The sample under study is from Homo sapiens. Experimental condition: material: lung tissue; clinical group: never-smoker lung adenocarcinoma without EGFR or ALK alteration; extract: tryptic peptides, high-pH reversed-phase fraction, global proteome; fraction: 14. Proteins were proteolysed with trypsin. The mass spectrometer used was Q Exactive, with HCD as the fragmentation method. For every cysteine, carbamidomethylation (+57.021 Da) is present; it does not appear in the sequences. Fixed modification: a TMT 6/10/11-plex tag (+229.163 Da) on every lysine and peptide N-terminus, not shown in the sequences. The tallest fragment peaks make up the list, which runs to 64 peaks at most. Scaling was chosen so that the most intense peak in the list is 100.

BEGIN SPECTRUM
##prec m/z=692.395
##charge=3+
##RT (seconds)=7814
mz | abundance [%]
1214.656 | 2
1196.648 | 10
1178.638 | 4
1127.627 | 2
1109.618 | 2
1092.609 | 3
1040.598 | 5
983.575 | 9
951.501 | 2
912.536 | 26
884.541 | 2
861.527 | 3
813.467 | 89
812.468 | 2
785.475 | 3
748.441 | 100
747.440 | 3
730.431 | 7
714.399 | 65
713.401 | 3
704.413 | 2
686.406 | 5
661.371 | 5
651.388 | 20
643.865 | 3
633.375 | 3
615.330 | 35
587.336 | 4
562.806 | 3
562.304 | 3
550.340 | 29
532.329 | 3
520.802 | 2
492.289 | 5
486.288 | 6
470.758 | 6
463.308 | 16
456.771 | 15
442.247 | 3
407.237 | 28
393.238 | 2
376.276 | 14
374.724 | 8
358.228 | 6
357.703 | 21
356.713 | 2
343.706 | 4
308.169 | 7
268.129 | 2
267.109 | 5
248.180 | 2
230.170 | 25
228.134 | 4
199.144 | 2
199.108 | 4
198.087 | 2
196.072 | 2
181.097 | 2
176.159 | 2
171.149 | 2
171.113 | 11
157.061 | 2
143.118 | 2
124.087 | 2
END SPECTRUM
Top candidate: QQEVVVAGSSLPTSSK (confidence 0.99)
Modifications: only the fixed ones
Molecular formula: C84[13C]8H157N21[15N]2O30
Calculated mass: 2074.1676 Da
Matched intensity: 79%
Bond coverage: 15 of 15
Protein match: Golgi resident protein GCP60 (ACBD3, Q9H3P7)
Position in protein: 307-322
Residues whose order the peaks leave open: none
Fragment ions: internal VA-CO (143.118), internal VA (171.113), internal VV-CO (171.149), internal PT-H2O (181.097), internal PT (199.108), internal VV (199.144), internal VAG (228.134), intact tag (230.170), b1 (358.228), y5²⁺ (374.724), y1 (376.276), y2 (463.308), b2 (486.288), y3-H2O (532.329), y3 (550.340), a3 (587.336), b3 (615.330), y4-H2O (633.375), y4 (651.388), a4 (686.406), b4 (714.399), y5-H2O (730.431), y5 (748.441), a5 (785.475), b5 (813.467), y6 (861.527), a6 (884.541), b6 (912.536), b7 (983.575), b8 (1040.598), y9 (1092.609), b9-H2O (1109.618), b9 (1127.627), b10-H2O (1196.648), b10 (1214.656)